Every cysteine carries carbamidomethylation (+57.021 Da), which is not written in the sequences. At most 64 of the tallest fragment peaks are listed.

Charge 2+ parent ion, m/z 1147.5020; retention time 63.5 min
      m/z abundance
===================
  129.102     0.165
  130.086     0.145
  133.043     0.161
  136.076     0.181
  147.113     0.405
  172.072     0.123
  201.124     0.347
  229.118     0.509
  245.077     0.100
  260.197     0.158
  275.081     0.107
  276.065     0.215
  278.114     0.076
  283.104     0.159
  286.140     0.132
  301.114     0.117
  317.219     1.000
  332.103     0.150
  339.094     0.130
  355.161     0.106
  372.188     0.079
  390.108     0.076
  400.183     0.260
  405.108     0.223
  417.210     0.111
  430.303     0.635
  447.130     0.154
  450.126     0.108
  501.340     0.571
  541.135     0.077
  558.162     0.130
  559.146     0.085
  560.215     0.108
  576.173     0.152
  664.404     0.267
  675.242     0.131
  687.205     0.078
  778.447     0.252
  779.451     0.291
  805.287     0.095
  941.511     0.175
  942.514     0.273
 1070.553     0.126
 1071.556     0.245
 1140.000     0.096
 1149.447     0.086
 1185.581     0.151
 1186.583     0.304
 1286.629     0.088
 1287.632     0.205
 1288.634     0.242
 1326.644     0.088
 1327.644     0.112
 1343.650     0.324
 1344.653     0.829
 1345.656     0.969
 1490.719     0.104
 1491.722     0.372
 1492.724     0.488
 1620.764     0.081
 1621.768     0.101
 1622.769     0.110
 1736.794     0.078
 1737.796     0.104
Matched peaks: 129.102 (y1-H2O), 130.086 (y1-NH3), 133.043 (C(cam) immonium), 136.076 (Y immonium), 147.113 (y1), 172.072 (int(GN)), 201.124 (a2), 229.118 (b2), 245.077 (int(DE)), 260.197 (y2), 275.081 (int(NC)), 276.065 (int(CD)), 278.114 (int(YN)), 283.104 (int(EGN-H2O)), 286.140 (b3), 301.114 (int(EGN)), 317.219 (y3), 332.103 (int(GNC)), 372.188 (a4), 390.108 (int(NCD)), 400.183 (b4), 405.108 (int(CDE)), 430.303 (y4), 447.130 (int(GNCD)), 501.340 (y5), 560.215 (b5), 664.404 (y6), 675.242 (b6), 778.447 (y7), 941.511 (y8), 1070.553 (y9), 1185.581 (y10), 1286.629 (y11), 1343.650 (y12), 1490.719 (y13)
What it could be:
* VEGNCDEFGTDEYNYALGLK, probability 0.99
PTMs: only the fixed ones; Error: +2.2 ppm; Intensity explained: 56%; Bonds covered: 18 of 19; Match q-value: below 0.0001; Neutral mass: 2292.989 Da; Order not shown by the fragments: V1-E2

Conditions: Species listed for the study: Sulfurospirillum multivorans and Sulfurospirillum cavolei NBRC 109482. The sample: material: cells; extract: crude extract, short SDS gel cleanup. Digestion: trypsin. Acquisition: HCD on Orbitrap Fusion.